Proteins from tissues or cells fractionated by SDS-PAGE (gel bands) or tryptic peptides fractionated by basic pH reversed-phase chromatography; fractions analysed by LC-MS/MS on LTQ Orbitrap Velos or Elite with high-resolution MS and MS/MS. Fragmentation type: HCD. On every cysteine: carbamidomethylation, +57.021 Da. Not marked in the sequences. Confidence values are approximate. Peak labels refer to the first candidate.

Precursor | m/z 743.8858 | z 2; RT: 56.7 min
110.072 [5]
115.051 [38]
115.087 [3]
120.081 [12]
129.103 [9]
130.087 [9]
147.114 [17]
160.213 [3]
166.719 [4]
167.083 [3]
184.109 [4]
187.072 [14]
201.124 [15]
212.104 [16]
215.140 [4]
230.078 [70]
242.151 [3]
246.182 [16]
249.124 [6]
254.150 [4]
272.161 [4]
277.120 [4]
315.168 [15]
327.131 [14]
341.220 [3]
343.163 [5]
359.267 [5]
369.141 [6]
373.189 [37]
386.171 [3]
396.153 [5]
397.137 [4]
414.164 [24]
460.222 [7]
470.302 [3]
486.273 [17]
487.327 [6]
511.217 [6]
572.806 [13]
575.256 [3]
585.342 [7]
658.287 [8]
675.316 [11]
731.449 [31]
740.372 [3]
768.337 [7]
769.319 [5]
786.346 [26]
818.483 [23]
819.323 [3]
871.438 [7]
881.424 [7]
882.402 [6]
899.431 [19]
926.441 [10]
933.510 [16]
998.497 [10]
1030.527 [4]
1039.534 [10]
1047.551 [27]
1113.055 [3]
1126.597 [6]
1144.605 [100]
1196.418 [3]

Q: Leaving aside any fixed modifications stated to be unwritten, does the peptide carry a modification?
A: Yes, specifically carbamylation on the N-terminus.

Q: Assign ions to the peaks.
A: 147.114 y1, 246.182 y2, 359.267 y3, 487.327 y4, 731.449 y6, 818.483 y7, 933.510 y8, 1047.551 y9, 1144.605 y10, 572.806 y10^2, 115.051 b1, 230.078 b2, 343.163 b3, 129.103 y1-H2O, 130.087 y1-NH3, 470.302 y4-NH3, 1030.527 y9-NH3, 1126.597 y10-H2O, 315.168 a3, 184.109 internal-PN-CO, 212.104 internal-PN, 242.151 internal-QI, 327.131 internal-PND, 341.220 internal-QIV, 373.189 internal-PFQ, 414.164 internal-PNDS, 460.222 internal-SPFQ, 486.273 internal-PFQI, 511.217 internal-PNDSP, 585.342 internal-PFQIV, 658.287 internal-PNDSPF, 120.081 immonium F

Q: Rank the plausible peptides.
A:
#1 [+43.0058]-ADIPNDSPFQIVK, probability 99%

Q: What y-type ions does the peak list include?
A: y1, y2, y3, y4, y6, y7, y8, y9 and y10.

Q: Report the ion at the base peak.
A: m/z 1144.605 is due to y10, that is, the last 10 residues (PNDSPFQIVK), charge 1+.

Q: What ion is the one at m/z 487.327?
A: The m/z 487.327 peak is y4, meaning the last 4 residues (QIVK), charge 1+.